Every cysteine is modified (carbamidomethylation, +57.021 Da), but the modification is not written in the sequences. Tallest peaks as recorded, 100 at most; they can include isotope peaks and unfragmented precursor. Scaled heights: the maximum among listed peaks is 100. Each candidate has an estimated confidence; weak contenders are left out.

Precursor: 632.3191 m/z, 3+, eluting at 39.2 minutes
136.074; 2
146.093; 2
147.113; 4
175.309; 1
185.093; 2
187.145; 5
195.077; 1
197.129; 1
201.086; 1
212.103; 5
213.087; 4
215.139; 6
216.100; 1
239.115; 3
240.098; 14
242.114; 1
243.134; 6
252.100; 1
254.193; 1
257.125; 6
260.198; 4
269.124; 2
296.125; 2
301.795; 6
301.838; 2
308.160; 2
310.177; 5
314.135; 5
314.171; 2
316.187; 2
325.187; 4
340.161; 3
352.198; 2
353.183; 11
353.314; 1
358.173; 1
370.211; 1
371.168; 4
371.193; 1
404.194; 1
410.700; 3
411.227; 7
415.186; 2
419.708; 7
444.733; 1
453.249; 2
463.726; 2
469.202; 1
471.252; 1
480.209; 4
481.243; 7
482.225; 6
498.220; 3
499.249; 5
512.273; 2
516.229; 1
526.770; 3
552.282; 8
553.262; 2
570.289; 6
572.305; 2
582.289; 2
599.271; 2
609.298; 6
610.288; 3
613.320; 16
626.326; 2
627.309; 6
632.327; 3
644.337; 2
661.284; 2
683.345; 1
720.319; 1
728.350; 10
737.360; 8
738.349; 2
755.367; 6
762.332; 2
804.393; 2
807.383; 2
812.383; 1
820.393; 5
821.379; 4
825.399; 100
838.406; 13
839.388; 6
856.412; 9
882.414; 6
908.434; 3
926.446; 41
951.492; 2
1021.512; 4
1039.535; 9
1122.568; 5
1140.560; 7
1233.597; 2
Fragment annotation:
imm. Y	136.074
y1	147.113
internal-PD-CO	185.093
internal-TL-CO	187.145
internal-TL-H2O	197.129
internal-EA	201.086
internal-PD	213.087
internal-TL	215.139
b2-H2O	239.115
b2-NH3	240.098
internal-LE	243.134
b2	257.125
internal-TPD-H2O	296.125
y2	310.177
internal-TPD	314.135
internal-LEA	314.171
internal-TLT	316.187
b3-H2O	352.198
b3-NH3	353.183
internal-AGQT	358.173
b3	370.211
internal-QLE	371.193
y7-H2O(2+)	404.194
y3	411.227
internal-TPDT	415.186
y8(2+)	463.726
b4-H2O	481.243
b4-NH3	482.225
b4	499.249
y4	512.273
internal-PDTTT	516.229
b5-H2O	552.282
b5-NH3	553.262
b5	570.289
b6-H2O	609.298
b6-NH3	610.288
y5	613.320
parent-H2O(3+)	626.326
b6	627.309
y6	728.350
b7-H2O	737.360
b7-NH3	738.349
b7	755.367
y7-H2O	807.383
y7	825.399
b8-H2O	838.406
b8-NH3	839.388
b8	856.412
y8-H2O	908.434
y8	926.446
b9-H2O	951.492
y9-H2O	1021.512
y9	1039.535
y10-H2O	1122.568
y10	1140.560
Top candidate: QQLEAGQTLTPDTTTYK (99%)
Modifications: none | Elemental formula: C81H131N21O31 | Matched intensity: 79% | Backbone bonds with an ion: 15 of 16 | From protein: Glutamate-rich WD repeat-containing protein 1 (SMACR_07858, A0A8S8ZCW4) | Species: Sordaria macrospora | Stretches of unproven order: none

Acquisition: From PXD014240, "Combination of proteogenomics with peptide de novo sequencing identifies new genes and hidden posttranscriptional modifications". The sample was sourced from Sordaria macrospora. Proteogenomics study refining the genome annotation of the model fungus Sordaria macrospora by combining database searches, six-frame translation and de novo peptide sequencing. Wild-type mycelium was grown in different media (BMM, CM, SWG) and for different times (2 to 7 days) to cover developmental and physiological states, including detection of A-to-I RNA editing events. The peptides come from proteins digested with trypsin.